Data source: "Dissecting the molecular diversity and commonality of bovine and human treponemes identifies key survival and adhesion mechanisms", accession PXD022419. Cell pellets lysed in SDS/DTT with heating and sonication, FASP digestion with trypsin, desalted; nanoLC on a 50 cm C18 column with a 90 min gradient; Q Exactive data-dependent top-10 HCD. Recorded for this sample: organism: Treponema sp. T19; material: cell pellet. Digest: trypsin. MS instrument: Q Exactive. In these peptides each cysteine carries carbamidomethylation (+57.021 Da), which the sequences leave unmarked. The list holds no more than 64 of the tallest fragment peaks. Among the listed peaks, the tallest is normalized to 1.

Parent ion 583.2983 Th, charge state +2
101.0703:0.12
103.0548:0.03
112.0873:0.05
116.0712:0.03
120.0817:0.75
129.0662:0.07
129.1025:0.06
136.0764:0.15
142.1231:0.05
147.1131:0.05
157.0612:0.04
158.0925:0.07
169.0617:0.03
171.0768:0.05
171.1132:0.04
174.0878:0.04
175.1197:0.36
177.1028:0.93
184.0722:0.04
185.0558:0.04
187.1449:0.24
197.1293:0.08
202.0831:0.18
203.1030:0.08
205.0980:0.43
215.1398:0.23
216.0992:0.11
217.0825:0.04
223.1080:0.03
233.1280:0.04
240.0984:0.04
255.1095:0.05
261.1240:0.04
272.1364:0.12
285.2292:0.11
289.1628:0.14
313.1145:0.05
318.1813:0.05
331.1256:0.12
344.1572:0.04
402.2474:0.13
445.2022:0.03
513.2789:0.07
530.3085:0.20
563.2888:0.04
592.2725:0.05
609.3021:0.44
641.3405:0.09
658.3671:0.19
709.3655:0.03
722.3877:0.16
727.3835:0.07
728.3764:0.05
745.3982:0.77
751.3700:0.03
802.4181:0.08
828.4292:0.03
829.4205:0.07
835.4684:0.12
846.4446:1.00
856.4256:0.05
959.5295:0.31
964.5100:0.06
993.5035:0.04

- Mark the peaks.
  609.3021 = y5; 175.1197 = y1; 202.0831 = b2; 722.3877 = y6; 136.0764 = Y immonium; 835.4684 = y7; 331.1256 = b3; 158.0925 = y1-NH3; 964.5100 = y8; 313.1145 = b3-H2O; 592.2725 = y5-NH3; 112.0873 = R-NH3 immonium; 174.0878 = a2; 184.0722 = b2-H2O; 185.0558 = b2-NH3

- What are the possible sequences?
  NSELLPYSSR 99%
Likely interfering peptide: GFLTSQQLNR (2+), giving 205.0980 = b2; 289.1628 = y2; 318.1813 = b3; 402.2474 = y3; 530.3085 = y4; 658.3671 = y5; 745.3982 = y6; 846.4446 = y7; 959.5295 = y8